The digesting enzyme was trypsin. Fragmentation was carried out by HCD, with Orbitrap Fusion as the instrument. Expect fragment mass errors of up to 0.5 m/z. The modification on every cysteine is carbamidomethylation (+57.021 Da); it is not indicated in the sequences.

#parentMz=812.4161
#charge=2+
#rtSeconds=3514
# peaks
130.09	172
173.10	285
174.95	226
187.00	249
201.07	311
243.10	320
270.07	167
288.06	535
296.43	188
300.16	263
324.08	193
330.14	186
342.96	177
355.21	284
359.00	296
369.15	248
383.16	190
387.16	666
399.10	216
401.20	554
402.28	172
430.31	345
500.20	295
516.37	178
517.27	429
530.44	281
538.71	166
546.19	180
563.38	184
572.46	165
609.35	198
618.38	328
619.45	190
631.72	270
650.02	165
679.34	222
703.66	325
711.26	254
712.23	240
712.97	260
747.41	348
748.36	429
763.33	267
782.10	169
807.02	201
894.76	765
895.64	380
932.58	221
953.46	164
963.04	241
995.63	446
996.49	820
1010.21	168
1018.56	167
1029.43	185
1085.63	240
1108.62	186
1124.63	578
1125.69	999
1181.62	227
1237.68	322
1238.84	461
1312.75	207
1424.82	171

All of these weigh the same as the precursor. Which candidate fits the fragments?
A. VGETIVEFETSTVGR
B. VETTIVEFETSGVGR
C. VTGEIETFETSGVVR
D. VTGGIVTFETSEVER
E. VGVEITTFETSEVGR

C (VTGEIETFETSGVVR).

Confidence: 0.99
Annotation: 174.95 is y1 | 430.31 is y4 | 517.27 is y5 | 618.38 is y6 | 747.41 is y7 | 894.76 is y8 | 995.63 is y9 | 1124.63 is y10 | 1237.68 is y11 | 201.07 is b2 | 387.16 is b4 | 500.20 is b5 | 355.21 is y3-18 | 369.15 is b4-18 | 173.10 is a2 | 895.64 is y8 isotope